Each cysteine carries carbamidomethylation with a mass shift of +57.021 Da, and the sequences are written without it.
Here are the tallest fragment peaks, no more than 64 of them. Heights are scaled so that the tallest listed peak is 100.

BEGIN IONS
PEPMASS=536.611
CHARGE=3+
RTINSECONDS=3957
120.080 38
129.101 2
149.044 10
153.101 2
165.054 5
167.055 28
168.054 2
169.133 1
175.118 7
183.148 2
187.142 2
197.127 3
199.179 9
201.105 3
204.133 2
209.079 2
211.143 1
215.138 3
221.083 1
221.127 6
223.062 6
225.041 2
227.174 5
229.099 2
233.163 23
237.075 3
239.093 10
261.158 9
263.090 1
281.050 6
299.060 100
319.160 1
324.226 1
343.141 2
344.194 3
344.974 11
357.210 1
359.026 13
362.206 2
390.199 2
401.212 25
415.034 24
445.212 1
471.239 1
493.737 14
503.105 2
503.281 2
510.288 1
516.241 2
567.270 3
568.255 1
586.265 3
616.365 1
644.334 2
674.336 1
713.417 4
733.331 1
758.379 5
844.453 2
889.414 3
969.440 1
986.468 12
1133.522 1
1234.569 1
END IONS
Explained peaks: immonium F (120.08); y1+ (175.12); a2+ (233.16); b2+ (261.16); int(PMN) (343.14); int(FLT-H2O) (344.19); int(FLT) (362.21); y3+ (401.21); y7++ (445.21); int(PMNK) (471.24); y8++ (493.74); y4+ (516.24); y9++ (567.27); int(PMNKD) (586.27); y5+ (644.33); y11++ (674.34); y6+ (758.38); y7+ (889.41); y8-NH3+ (969.44); y8+ (986.47)
Interpretation: LFLTFPMNKDPER
Match probability: 98%
PTMs: none
Chemical formula: C74H114N18O20S
Monoisotopic mass: 1606.8177 Da
Observed mass: 1606.811 Da
Order taken from the database: L1-F2, L3-T4, P11-E12
Further peaks fit a co-eluting peptide: LIMPLLADGK [z=2] - y2+ (204.13); b2+ (227.17); y3+ (319.16); y4+ (390.20); y5+ (503.28); y6+ (616.37); y7+ (713.42); y8+ (844.45)

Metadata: The material is from Nitrospira moscoviensis. Proteins were cut into peptides with trypsin. The instrument in this experiment was Q Exactive.